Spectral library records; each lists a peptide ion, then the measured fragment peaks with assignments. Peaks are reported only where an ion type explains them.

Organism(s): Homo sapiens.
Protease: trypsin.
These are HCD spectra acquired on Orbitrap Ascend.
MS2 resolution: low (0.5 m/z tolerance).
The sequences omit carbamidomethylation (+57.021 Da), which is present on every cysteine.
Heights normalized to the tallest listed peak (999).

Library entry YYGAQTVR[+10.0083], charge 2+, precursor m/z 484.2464
185.08 56 [y1+]; 299.12 309 [a2+]; 327.05 56 [b2+]; 384.19 31 [b3+];
475.32 43 [prec-H2O++]; 513.30 61 [y4+]; 584.41 86 [y5+]; 623.39 50 [y6-H2O+];
641.46 999 [y6+]; 642.43 70 [y6+ isotope]; 804.51 278 [y7+]
ID confidence: confident

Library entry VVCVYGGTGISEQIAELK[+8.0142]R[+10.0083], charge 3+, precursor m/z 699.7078
171.07 410 [a2+]; 185.10 180 [y1+]; 199.14 205 [b2+]; 359.14 294 [b3+];
434.23 179 [y3+]; 634.32 381 [y5+]; 681.69 167 [y12++]; 738.82 585 [y14++];
747.53 274 [y6+]; 811.57 289 [y15-H2O++]; 820.49 999 [y15++]; 869.85 203 [y16++];
875.56 289 [y7+]; 949.99 352 [y17++]; 1091.65 640 [y9+]; 1261.68 212 [y11+];
1476.83 196 [y14+]
ID confidence: confident

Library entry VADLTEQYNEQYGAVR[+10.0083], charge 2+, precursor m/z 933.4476
185.17 186 [y1+]; 268.16 999 [b3-H2O+]; 286.09 438 [b3+]; 412.14 258 [y4+];
575.32 317 [y5+]; 703.41 242 [y6+]; 924.70 209 [prec-H2O++]; 946.49 418 [y8+];
1109.56 551 [y9+]; 1237.59 424 [y10+]; 1366.67 459 [y11+]; 1467.71 480 [y12+]
ID confidence: confident

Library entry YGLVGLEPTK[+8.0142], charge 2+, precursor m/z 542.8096
155.09 135 [y1+]; 221.05 385 [b2+]; 334.11 266 [b3+]; 353.17 586 [y3+];
405.26 124 [a4+]; 415.14 102 [b4-H2O+]; 490.22 152 [b5+]; 533.97 147 [prec-H2O++];
595.40 110 [y5+]; 652.40 999 [y6+]; 751.50 802 [y7+]; 864.59 131 [y8+];
921.56 257 [y9+]
ID confidence: confident